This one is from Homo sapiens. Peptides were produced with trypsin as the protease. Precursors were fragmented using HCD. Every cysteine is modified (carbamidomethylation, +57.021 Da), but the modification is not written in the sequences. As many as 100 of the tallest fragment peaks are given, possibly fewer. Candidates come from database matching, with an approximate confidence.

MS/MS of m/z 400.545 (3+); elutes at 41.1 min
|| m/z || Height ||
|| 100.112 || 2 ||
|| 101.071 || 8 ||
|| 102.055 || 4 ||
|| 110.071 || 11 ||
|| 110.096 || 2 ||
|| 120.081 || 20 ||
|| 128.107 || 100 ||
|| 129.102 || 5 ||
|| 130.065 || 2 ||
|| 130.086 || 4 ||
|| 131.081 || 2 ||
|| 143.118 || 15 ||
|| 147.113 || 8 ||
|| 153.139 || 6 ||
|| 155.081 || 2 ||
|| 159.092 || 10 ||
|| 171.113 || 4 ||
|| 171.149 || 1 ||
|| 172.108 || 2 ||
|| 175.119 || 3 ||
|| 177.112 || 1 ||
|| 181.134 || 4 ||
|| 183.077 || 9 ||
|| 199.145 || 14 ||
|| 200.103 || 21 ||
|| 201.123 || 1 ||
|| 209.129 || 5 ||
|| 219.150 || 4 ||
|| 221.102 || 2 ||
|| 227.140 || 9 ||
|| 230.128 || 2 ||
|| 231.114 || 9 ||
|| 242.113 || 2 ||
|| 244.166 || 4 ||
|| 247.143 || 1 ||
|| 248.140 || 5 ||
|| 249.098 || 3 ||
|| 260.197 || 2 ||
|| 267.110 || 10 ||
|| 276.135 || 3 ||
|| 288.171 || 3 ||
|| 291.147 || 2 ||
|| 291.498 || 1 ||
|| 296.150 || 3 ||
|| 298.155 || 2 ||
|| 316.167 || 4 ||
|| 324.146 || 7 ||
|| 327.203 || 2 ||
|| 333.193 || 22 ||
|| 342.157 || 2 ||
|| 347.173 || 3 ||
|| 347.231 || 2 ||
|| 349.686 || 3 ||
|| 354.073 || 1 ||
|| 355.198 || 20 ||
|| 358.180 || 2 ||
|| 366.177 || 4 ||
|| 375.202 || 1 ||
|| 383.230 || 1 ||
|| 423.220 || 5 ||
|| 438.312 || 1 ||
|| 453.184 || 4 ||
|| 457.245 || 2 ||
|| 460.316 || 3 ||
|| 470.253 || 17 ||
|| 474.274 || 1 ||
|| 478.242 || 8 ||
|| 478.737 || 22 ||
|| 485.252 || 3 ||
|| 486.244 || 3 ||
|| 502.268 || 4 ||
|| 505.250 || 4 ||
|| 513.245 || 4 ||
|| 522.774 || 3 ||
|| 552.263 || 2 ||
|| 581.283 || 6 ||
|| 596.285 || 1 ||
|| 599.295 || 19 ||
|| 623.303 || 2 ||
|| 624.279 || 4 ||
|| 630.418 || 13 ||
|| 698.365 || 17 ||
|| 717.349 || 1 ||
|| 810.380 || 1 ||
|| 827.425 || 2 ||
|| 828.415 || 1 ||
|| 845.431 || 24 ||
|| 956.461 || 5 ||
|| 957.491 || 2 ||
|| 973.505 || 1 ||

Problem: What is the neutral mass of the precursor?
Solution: Multiplying (m/z − 1.00728) by 3 gives a neutral mass of 1198.613 Da.

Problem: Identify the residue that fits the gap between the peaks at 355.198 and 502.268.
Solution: They sit 147.070 apart, and that matches phenylalanine (F) (residue mass 147.068).

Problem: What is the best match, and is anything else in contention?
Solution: [Acetyl]-LAQFVEHWK (99%)

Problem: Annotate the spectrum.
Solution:
  147.113 y1
  333.193 y2
  470.253 y3
  599.295 y4
  698.365 y5
  349.686 y5 2+
  845.431 y6
  423.220 y6 2+
  522.774 y8 2+
  227.140 b2
  355.198 b3
  502.268 b4
  129.102 y1-H2O
  130.086 y1-NH3
  316.167 y2-NH3
  581.283 y4-H2O
  291.147 y4-H2O 2+
  827.425 y6-H2O
  956.461 y7-NH3
  478.242 y7-H2O 2+
  478.737 y7-NH3 2+
  209.129 b2-H2O
  128.107 a1
  199.145 a2
  327.203 a3
  474.274 a4
  172.108 internal-AQ-CO
  200.103 internal-AQ
  219.150 internal-FV-CO
  247.143 internal-FV
  248.140 internal-QF-CO
  249.098 internal-EH-H2O
  267.110 internal-EH
  276.135 internal-QF
  296.150 internal-HW-CO
  324.146 internal-HW
  347.173 internal-AQF
  366.177 internal-VEH
  375.202 internal-QFV
  513.245 internal-FVEH
  101.071 immonium Q
  102.055 immonium E
  110.071 immonium H
  120.081 immonium F
  159.092 immonium W

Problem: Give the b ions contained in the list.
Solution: b2, b3 and b4.

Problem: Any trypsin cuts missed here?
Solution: No missed sites.

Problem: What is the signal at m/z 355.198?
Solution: It is b3 at m/z 355.198: the first 3 residues (LAQ), charge 1+.